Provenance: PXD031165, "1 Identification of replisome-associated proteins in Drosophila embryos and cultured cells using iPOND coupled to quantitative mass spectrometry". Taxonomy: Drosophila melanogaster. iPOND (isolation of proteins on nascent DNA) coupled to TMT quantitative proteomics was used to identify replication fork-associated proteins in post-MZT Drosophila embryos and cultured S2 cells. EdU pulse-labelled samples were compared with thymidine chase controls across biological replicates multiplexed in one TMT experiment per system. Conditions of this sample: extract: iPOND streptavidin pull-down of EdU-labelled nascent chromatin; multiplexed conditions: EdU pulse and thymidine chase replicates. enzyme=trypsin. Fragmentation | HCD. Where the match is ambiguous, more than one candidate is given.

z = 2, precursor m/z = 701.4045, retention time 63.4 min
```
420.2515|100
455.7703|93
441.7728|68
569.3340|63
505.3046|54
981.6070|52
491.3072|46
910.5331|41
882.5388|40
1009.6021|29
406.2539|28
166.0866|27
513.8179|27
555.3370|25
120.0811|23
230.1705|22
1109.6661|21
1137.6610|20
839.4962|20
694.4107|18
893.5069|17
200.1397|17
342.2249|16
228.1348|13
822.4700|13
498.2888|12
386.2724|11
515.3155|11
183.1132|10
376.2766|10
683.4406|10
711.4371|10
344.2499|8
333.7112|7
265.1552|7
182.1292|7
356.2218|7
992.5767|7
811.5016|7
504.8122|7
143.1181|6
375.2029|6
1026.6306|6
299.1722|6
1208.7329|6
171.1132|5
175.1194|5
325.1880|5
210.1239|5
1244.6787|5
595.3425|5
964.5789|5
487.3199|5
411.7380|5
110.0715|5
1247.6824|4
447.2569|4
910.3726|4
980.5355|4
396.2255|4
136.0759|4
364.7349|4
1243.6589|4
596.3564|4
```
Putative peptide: (tmt)-REPVQAVQVF
Match confidence: firm, 99%
PTMs: a TMT 6/10/11-plex tag on the N-terminus
Chemical formula: C61[13C]4H105N16[15N]O17
Theoretical neutral mass: 1400.7979 Da
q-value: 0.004
Measured neutral mass: 1400.794 Da
Peptide ends: one end was not made by the enzyme
Order not fixed by the main ion series: P3-V4
Fragment annotation: F immonium (120.08) | int. AV-CO (143.12) | y1 (166.09) | int. AV (171.11) | int. VQ-CO (200.14) | int. VQ (228.13) | cleaved tag (230.17) | y2 (265.16) | int. VQA (299.17) | int. PVQ (325.19) | y3-H2O (375.20) | b1 (386.27) | int. PVQA (396.23) | b5-NH3 2+ (411.74) | b5 2+ (420.25) | b6-NH3 2+ (447.26) | b6 2+ (455.77) | a2 (487.32) | b2-NH3 (498.29) | b7 2+ (505.30) | b2 (515.32) | b8 2+ (569.33) | b3-NH3 (595.34) | a4 (683.44) | b4-NH3 (694.41) | b4 (711.44) | a5 (811.50) | b5-NH3 (822.47) | b5 (839.50) | a6 (882.54) | b6-NH3 (893.51) | b6 (910.53) | a7 (981.61) | b7-NH3 (992.58) | b7 (1009.60) | a8 (1109.67) | b8 (1137.66)